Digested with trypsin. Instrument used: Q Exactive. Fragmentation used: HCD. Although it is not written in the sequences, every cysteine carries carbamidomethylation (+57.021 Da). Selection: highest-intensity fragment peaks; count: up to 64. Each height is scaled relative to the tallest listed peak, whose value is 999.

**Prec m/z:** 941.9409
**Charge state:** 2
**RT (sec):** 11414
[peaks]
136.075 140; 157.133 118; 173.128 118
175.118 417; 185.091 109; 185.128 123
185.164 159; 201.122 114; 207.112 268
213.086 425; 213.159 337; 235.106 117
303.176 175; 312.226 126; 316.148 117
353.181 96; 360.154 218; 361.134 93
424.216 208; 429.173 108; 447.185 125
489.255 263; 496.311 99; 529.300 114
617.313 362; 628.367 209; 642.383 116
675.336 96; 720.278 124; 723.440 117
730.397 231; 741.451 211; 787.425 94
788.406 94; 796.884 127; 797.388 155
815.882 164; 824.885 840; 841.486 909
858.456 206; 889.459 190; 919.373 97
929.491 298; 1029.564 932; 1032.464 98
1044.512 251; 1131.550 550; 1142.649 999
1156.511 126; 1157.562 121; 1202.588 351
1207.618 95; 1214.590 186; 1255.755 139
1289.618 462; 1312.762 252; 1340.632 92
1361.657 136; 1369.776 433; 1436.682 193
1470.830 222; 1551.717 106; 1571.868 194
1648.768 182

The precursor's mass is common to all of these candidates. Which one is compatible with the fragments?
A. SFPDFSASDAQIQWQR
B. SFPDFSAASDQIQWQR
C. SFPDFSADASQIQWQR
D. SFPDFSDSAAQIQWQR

Candidate A. For the b and y ions, the match counts are 17 for A, 15 for B, 15 for C and 15 for D.

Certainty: confident, 99%
Peak assignments:
| m/z | ion |
|---|---|
| 175.118 | y1 |
| 303.176 | y2 |
| 489.255 | y3 |
| 617.313 | y4 |
| 730.397 | y5 |
| 858.456 | y6 |
| 929.491 | y7 |
| 1044.512 | y8 |
| 1131.550 | y9 |
| 1202.588 | y10 |
| 1289.618 | y11 |
| 1436.682 | y12 |
| 1551.717 | y13 |
| 1648.768 | y14 |
| 824.885 | y14++ |
| 235.106 | b2 |
| 447.185 | b4 |
| 815.882 | y14-H2O++ |
| 429.173 | b4-H2O |
| 207.112 | a2 |
| 360.154 | int. FPD |
| 361.134 | int. SASD |